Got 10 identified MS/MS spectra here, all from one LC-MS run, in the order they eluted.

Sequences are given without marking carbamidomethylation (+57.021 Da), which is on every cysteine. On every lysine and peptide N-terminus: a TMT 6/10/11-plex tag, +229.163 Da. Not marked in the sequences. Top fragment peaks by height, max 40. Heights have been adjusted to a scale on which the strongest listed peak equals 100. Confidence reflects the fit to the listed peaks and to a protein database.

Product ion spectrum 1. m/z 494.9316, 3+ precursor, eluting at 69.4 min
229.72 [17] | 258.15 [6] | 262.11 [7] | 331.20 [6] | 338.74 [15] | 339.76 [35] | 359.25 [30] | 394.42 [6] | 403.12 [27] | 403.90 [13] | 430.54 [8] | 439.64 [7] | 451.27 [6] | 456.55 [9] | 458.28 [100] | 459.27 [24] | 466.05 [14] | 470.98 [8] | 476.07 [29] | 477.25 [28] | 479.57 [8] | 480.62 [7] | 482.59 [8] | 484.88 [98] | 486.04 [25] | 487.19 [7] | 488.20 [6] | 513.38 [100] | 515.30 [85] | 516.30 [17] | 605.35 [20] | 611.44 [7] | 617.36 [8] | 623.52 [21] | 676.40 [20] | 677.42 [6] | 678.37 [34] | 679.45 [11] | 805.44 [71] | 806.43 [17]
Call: EVFAEYGPVSR (confidence 0.99)
Order not shown by the fragments: V2-F3, G7-V9, S10-R11
Peaks accounted for:
513.38 y9++ or b7++
458.28 y4 or b2
484.88 b6++
515.30 y5
805.44 b5
339.76 y6++
678.37 y6
359.25 b1
403.12 b5++
676.40 b4
605.35 b3
806.43 b5 isotope
516.30 y5 isotope
229.72 y4++ or b2++
338.74 b4++
679.45 y6 isotope
611.44 b9++
262.11 y2
439.64 y8++
258.15 y5++
394.42 b5-H2O++
677.42 b4 isotope

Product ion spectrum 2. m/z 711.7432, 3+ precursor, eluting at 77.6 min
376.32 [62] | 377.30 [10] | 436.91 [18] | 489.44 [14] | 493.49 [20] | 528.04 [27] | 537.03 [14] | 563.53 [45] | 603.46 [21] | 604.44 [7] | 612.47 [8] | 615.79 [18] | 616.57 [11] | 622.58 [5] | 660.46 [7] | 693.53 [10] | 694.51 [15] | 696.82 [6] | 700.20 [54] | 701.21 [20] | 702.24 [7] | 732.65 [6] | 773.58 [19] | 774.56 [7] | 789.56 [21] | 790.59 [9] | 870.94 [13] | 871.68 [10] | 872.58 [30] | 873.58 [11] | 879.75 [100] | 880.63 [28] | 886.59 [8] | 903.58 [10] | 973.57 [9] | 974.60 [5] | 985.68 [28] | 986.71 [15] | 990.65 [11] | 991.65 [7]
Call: TTDLLVISASNGENLK (confidence 0.99)
Order not shown by the fragments: T1-L4
Peaks accounted for:
879.75 b15++
376.32 y1
563.53 b9-H2O++
872.58 b6
985.68 b7
528.04 b8-H2O++
603.46 y3
789.56 y5
493.49 b7++
773.58 b5
615.79 b10++
986.71 b7 isotope
489.44 y2
537.03 b8++
990.65 y7
873.58 b6 isotope
377.30 y1 isotope
903.58 y6
790.59 y5 isotope
973.57 y7-NH3
886.59 y6-NH3
774.56 b5 isotope
604.44 y3 isotope
991.65 y7 isotope
660.46 b4
732.65 y4
622.58 y10-H2O++
974.60 y7-NH3 isotope

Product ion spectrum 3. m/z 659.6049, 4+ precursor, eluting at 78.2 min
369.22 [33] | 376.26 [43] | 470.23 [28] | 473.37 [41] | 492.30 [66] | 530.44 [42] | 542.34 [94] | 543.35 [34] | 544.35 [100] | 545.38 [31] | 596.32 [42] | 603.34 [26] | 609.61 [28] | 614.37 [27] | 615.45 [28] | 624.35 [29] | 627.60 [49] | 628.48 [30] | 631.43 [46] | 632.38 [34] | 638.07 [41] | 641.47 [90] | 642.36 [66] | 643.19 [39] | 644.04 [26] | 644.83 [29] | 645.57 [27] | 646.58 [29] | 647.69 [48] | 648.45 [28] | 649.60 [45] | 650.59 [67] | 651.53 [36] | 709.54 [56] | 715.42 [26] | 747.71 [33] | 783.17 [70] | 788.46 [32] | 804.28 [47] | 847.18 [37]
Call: GAIAICQQFGIAHEVEIVSAHR (confidence 0.90)
Order not shown by the fragments: G1-A4, I5-Q7, G10-I11, A12-V18, S19-R22
Peaks accounted for:
542.34 b4
783.17 y14++
709.54 y13++
847.18 y15++
543.35 b4 isotope
624.35 y11++
470.23 y4
615.45 y11-H2O++

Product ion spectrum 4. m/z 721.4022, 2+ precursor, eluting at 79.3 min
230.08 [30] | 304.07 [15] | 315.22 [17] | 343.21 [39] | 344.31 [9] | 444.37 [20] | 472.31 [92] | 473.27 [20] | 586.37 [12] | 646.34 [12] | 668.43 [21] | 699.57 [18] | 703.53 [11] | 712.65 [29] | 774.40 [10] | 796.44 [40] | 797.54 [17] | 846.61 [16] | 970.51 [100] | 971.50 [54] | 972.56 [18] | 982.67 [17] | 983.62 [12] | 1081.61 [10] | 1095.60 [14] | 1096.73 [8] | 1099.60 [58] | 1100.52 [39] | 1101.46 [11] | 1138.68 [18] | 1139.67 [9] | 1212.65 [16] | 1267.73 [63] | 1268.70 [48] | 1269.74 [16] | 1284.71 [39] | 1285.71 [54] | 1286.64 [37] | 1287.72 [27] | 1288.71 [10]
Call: IEPVQWLGDR (confidence 0.99)
Order not shown by the fragments: P3-V4, G8-D9
Peaks accounted for:
970.51 y8
472.31 b2
1267.73 b9
1099.60 y9
971.50 y8 isotope
1268.70 b9 isotope
796.44 b5
1100.52 y9 isotope
343.21 b1
712.65 p-H2O++
668.43 b4
473.27 b2 isotope
444.37 a2
315.22 a1
797.54 b5 isotope
982.67 b6
1095.60 b7
983.62 b6 isotope
646.34 y5
774.40 y6
1081.61 y9-H2O
1096.73 b7 isotope

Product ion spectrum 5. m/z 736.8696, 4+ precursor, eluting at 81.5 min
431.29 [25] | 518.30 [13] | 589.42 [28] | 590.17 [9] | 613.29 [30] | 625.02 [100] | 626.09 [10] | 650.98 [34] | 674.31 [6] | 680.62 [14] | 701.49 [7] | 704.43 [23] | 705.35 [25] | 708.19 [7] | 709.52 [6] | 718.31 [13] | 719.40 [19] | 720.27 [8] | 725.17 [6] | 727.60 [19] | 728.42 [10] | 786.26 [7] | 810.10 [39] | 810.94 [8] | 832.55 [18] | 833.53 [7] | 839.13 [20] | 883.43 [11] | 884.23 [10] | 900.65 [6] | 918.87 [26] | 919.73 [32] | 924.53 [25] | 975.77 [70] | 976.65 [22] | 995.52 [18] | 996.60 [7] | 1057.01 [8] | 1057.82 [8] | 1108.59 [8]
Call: RTYEQGQGVPCLFAIYQDASGQAR (confidence 0.90)
Order not shown by the fragments: R1-V9, P10-L12, G21-R24
Peaks accounted for:
625.02 b9++
975.77 b15++
810.10 b12++
589.42 y6
431.29 y4
704.43 y7
995.52 y9
832.55 y8
518.30 y5
883.43 b13++
1057.01 b16++
1108.59 y10
833.53 y8 isotope
996.60 y9 isotope

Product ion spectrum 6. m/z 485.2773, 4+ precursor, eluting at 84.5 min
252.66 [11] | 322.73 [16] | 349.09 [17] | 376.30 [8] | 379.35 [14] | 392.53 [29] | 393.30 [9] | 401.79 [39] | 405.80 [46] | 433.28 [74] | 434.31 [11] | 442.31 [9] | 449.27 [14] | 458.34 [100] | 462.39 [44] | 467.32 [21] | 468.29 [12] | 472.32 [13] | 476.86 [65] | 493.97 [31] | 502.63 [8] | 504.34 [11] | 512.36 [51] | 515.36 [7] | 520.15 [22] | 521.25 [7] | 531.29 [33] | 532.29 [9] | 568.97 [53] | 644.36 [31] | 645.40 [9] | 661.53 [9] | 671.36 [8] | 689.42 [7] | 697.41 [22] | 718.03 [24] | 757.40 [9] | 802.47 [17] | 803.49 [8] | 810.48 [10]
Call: DAVSSLIAGYDLAGK (confidence 0.99)
Order not shown by the fragments: D1-V3, G9-D11
Peaks accounted for:
458.34 b7++
433.28 y2
476.86 y7++
568.97 y9++
512.36 y8++
493.97 b8++
718.03 b12++
802.47 b6
449.27 b7-H2O++
434.31 y2 isotope
504.34 y3
252.66 y3++
661.53 b11++
671.36 b5-H2O
803.49 b6 isotope
376.30 y1
689.42 b5
515.36 b3

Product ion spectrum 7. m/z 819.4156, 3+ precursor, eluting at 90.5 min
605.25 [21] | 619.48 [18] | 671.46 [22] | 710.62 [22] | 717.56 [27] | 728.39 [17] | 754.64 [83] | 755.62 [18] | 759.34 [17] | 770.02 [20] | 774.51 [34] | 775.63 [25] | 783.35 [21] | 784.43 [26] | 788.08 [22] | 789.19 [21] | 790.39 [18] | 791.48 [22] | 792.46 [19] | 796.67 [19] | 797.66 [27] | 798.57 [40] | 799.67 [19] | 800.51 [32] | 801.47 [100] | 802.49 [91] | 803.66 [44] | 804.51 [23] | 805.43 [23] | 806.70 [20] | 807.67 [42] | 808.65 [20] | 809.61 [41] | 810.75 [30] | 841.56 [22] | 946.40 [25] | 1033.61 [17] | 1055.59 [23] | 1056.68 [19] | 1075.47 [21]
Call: AVIQSLVDYYEGYNSNVHR (confidence 0.90)
Order not shown by the fragments: A1-S5, V7-D8, Y13-R19
Peaks accounted for:
784.43 b12++
946.40 y8
1055.59 b8
841.56 b6
1075.47 y9
1056.68 b8 isotope
728.39 b5

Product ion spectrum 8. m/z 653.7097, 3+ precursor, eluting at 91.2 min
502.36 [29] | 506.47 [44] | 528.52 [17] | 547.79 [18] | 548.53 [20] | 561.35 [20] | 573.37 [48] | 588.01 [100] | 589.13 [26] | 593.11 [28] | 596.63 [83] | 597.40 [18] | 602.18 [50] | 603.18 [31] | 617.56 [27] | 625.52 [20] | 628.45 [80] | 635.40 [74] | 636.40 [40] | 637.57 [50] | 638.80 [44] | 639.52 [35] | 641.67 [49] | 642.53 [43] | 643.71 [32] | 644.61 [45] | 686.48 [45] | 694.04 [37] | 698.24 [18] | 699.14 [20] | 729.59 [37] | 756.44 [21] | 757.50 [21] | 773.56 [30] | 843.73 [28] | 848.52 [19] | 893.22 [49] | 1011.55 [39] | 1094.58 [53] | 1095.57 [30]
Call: LYPAVINDSAIADLVR (confidence 0.90)
Order not shown by the fragments: L1-Y2, P3-V5, I6-S9, D13-L14
Peaks accounted for:
628.45 b10-H2O++
602.18 b9++
637.57 b10++
893.22 b15++
573.37 y5
686.48 y6
506.47 b2
694.04 b11++
729.59 b12++
773.56 b5
502.36 y4
843.73 b14++
593.11 b9-H2O++
757.50 y7
528.52 y10-H2O++

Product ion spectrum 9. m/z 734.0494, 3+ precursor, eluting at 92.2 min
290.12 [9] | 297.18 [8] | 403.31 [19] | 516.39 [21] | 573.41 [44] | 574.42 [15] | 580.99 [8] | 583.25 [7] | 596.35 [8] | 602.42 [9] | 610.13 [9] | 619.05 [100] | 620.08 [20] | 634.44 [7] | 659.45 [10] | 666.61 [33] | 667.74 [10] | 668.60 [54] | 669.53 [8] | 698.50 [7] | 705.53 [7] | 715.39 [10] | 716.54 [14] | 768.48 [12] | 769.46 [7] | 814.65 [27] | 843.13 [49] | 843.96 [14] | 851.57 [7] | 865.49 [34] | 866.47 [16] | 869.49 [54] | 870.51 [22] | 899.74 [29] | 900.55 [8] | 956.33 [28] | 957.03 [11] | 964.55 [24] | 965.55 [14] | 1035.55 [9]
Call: MLYMTPAQAVEYGLIDR (confidence 0.99)
Order not shown by the fragments: M1-M4, P6-Q8, E11-Y12, D16-R17
Peaks accounted for:
619.05 b9++
668.60 b10++
869.49 b5
843.13 b13++
573.41 y5
865.49 y7
666.61 y12++
899.74 b14++
956.33 b15++
814.65 b12++
964.55 y8
870.51 b5 isotope
516.39 y4
403.31 y3
866.47 y7 isotope
574.42 y5 isotope
965.55 y8 isotope
768.48 b4
659.45 b10-H2O++
290.12 y2
1035.55 y9
769.46 b4 isotope
851.57 b5-H2O
583.25 b8++

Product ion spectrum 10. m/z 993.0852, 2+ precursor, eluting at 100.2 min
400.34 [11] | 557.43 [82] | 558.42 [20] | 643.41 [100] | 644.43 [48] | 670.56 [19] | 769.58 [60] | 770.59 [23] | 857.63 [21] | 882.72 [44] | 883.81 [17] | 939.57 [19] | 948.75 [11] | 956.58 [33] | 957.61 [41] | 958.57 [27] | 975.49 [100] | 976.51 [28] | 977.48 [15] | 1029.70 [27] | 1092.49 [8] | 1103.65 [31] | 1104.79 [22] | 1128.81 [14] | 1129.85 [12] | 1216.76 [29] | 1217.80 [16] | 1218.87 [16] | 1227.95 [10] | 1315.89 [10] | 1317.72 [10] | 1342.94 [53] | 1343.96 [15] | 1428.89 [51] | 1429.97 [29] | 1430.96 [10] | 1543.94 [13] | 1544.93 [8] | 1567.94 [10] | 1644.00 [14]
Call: IVDLVLFVVDGSVPAGR (confidence 0.99)
Order not shown by the fragments: I1-V2, G11-V13, P14-R17
Peaks accounted for:
643.41 y7
557.43 b3
769.58 b5
1342.94 b10
1428.89 y14
644.43 y7 isotope
882.72 b6
956.58 y10
1103.65 y11
1429.97 y14 isotope
1216.76 y12
1029.70 b7
770.59 b5 isotope
1104.79 y11 isotope
857.63 y9
558.42 b3 isotope
670.56 b4
939.57 y10-NH3
883.81 b6 isotope
1217.80 y12 isotope
1343.96 b10 isotope
1128.81 b8
1543.94 y15
1129.85 b8 isotope
400.34 y4
1227.95 b9
1315.89 y13
1567.94 b13-H2O
1544.93 y15 isotope

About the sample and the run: The origin of the sample is Synechococcus elongatus PCC 7942 = FACHB-805. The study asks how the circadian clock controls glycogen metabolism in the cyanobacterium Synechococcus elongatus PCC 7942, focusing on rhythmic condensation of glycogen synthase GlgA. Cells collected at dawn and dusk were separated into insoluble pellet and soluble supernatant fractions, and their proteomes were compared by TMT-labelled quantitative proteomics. The digest was prepared with trypsin. Instrument: Orbitrap Fusion Lumos; fragmentation: CID. The fragment scans are low resolution (about ±0.5 m/z).